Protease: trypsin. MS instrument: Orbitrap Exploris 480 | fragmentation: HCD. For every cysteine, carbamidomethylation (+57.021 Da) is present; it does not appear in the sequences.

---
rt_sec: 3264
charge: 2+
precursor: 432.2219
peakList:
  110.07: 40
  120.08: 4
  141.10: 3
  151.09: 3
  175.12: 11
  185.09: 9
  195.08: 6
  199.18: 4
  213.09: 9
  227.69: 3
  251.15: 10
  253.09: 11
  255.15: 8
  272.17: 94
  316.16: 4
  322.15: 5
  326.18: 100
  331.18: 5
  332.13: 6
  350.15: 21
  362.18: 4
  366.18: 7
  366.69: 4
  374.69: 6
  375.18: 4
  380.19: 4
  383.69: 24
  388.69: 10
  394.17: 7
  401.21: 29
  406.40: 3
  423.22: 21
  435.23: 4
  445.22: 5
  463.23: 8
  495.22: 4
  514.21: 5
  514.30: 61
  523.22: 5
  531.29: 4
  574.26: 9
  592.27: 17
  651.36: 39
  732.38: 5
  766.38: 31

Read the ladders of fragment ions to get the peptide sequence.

For the precursor at m/z 432.2219 in charge state 2+, the neutral mass is 862.429 Da.

y ions: C-terminus first, starting mass water plus a proton (19.018):
y1 175.12: +156.10 = R
y2 272.17: +97.05 = P
y3 401.21: +129.04 = E
y4 514.30: +113.09 = L/I
y5 651.36: +137.06 = H
y6 766.38: +115.02 = D
From the end of the y ladder to the whole peptide (MH+): 97.06 = P

b ions in order from the N-terminus, measured from a proton (1.007):
b2 213.09: +212.08 = maybe D + P; order not shown
b3 350.15: +137.06 = H
b4 463.23: +113.08 = L/I
b5 592.27: +129.04 = E
What remains between the final b ion and the whole peptide (MH+, less water)? 253.16 = maybe P + R; order not shown

matched_peptide = PDHLEPR; calculated_mass = 862.430 Da. The steps do not tell L from I, so the letters chosen there are not shown by the ladders.

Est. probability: 99%
Identified fragments: y5^2+ 326.18, y2 272.17, y4 514.30, immonium H 110.07, y5 651.36, y6 766.38, y3 401.21, y6^2+ 383.69, b3 350.15, precursor-18^2+ 423.22, b5 592.27, y1 175.12, internal DH 253.09, internal HL 251.15, a2 185.09, b5-18 574.26, b2 213.09, y2-17 255.15, b4 463.23, internal DHL 366.18, y6-18^2+ 374.69, b2-18 195.08, b3-18 332.13, b4-18 445.22, a3 322.15, internal HLE-18 362.18, y6-17^2+ 375.18, internal HLE 380.19, internal DHLE 495.22, a4 435.23